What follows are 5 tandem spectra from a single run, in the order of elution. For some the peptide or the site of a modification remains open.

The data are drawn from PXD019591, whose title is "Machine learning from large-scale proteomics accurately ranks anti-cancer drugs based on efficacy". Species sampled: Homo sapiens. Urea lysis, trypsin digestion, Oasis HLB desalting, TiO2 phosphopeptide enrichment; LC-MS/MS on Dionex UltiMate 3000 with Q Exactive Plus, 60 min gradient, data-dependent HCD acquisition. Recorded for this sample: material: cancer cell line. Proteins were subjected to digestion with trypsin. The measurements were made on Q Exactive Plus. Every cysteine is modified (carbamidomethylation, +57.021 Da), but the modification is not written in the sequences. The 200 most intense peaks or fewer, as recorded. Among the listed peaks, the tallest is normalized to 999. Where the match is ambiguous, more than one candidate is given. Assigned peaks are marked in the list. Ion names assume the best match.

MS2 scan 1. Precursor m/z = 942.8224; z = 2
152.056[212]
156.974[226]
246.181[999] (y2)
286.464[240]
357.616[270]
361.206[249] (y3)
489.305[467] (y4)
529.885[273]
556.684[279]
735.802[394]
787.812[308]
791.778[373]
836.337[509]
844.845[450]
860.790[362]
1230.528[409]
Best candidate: NSQEDS[+79.9663]EDS[+79.9663]EDKDVK [30%]; or NS[+79.9663]QEDSEDS[+79.9663]EDKDVK [20%]; or NS[+79.9663]QEDS[+79.9663]EDSEDKDVK [10%]

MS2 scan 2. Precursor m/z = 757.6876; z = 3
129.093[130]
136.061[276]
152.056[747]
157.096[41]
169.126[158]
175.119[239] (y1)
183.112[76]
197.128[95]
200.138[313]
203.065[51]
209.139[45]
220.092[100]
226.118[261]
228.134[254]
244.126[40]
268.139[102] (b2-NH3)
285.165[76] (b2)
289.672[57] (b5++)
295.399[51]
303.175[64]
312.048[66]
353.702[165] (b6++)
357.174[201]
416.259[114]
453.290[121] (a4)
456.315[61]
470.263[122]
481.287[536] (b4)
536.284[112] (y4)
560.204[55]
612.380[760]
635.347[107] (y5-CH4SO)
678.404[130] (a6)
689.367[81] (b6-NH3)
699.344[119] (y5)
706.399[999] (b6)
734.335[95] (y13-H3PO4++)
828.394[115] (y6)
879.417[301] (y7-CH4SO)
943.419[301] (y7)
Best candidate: QRPVPQPSSAS[+79.9663]LDEYTLM[+15.9949]R [45%]; or QRPVPQPSS[+79.9663]ASLDEYTLM[+15.9949]R [35%]; or QRPVPQPS[+79.9663]SASLDEYTLM[+15.9949]R [15%]

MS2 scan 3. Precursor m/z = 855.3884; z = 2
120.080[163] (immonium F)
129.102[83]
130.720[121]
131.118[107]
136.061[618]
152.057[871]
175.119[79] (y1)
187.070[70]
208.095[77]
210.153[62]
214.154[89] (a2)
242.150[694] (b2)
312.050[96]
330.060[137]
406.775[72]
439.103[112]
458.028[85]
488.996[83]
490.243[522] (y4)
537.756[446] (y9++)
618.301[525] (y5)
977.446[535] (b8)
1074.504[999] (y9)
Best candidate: LQINS[+79.9663]PPFDQPMSR [90%]
Intensity explained: 61% | Order not fixed by the main ion series: L1-Q2, I3-S5, P6-F8, P11-S13

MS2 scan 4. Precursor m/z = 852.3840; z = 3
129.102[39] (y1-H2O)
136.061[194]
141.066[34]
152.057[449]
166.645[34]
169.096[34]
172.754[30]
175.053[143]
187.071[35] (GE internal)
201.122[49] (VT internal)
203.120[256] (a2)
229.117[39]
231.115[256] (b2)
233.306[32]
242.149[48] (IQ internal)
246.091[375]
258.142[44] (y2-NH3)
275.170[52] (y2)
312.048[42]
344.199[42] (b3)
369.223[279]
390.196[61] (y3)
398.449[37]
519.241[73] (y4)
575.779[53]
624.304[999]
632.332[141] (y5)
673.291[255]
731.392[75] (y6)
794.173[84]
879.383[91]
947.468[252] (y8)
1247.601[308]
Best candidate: MVIQGPSS[+79.9663]PQGEAM[+15.9949]VTDVLEDQK [70%]; or MVIQGPS[+79.9663]SPQGEAM[+15.9949]VTDVLEDQK [20%]

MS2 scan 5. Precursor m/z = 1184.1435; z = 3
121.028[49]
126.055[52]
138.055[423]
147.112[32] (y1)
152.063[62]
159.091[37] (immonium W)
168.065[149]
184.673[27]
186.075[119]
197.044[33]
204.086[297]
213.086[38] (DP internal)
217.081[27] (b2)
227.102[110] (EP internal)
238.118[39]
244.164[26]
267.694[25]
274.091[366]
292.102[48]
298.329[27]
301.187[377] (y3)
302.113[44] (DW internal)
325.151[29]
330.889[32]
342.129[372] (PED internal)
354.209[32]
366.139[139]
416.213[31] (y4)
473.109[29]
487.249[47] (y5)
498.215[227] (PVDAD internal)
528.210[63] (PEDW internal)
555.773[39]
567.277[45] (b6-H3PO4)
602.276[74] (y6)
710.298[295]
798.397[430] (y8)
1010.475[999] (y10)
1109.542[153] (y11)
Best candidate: TDPAS[+79.9663]LETGQDSEDDSGEPEDWVPDPVDADPGK [25%]; or TDPASLETGQDS[+79.9663]EDDSGEPEDWVPDPVDADPGK [25%]; or TDPASLETGQDSEDDS[+79.9663]GEPEDWVPDPVDADPGK [20%]; or TDPASLET[+79.9663]GQDSEDDSGEPEDWVPDPVDADPGK [15%]